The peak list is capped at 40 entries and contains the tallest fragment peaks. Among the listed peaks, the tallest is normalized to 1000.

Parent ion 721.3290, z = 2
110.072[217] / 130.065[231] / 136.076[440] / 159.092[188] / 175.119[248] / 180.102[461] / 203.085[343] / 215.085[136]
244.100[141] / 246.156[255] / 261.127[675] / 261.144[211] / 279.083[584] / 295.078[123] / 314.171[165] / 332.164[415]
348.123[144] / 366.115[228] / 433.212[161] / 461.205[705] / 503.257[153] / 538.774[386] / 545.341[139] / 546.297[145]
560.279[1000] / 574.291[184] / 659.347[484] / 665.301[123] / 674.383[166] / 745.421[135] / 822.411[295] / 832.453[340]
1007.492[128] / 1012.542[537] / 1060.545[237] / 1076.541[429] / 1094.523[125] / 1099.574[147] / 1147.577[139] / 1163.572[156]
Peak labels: y1 (175.119), y5 (545.341), y6 (674.383), y7 (745.421), y8 (832.453), y10 (1076.541), y10^2 (538.774), y11 (1163.572), b2 (279.083), b3 (366.115), y10-CH4SO (1012.542), y11-CH4SO (1099.574), b2-CH4SO (215.085)
Sequences that fit:
1) MM(+15.99)SPM(+15.99)SAEATVVR	0.50
2) M(+15.99)MSPM(+15.99)SAEATVVR	0.50
The fragments leave the site open.
Neutral mass: 1440.643 Da

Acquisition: The digestion used trypsin. MS instrument: Q Exactive HF | fragmentation: HCD.